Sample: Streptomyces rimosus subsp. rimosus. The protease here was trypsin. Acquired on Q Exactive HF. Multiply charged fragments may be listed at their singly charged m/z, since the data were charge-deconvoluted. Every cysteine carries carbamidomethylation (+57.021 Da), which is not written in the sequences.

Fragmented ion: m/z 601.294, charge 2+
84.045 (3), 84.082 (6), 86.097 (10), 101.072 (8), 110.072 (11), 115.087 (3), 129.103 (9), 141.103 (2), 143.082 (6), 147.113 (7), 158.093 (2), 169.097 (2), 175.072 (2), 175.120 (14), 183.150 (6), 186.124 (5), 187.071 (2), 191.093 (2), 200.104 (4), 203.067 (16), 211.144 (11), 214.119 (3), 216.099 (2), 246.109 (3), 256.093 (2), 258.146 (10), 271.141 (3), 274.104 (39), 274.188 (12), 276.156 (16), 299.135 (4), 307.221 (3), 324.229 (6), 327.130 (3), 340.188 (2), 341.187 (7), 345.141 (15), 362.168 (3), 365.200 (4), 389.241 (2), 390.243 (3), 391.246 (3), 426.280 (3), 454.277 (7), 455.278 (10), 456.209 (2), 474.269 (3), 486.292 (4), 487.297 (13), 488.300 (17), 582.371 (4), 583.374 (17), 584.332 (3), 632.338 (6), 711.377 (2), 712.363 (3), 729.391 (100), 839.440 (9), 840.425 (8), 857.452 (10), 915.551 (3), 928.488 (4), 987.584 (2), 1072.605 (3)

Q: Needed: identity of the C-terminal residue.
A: R, arginine.

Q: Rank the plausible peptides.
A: SDAAQPSAAEVR (99%)

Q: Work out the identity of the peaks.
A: 84.045 imm(E-18), 101.072 imm(Q), 115.087 internal AA-28, 143.082 internal AA, 158.093 y1-17, 175.072 a2, 175.120 y1, 187.071 internal DA, 200.104 internal AQ, 203.067 b2, 246.109 a3, 256.093 b3-18, 271.141 internal AAQ, 274.104 b3, 274.188 y2, 327.130 b4-18, 345.141 b4, 365.200 y7(2+), 456.209 internal PSAAE, 474.269 y4, 632.338 y6, 711.377 y7-18, 712.363 y7-17, 729.391 y7, 839.440 y8-18, 840.425 y8-17, 857.452 y8, 928.488 y9

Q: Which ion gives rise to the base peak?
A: The signal at m/z 729.391 corresponds to y7, namely the last 7 residues (PSAAEVR), charge 1+.

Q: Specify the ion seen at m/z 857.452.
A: The signal at m/z 857.452 corresponds to y8, namely the last 8 residues (QPSAAEVR), charge 1+.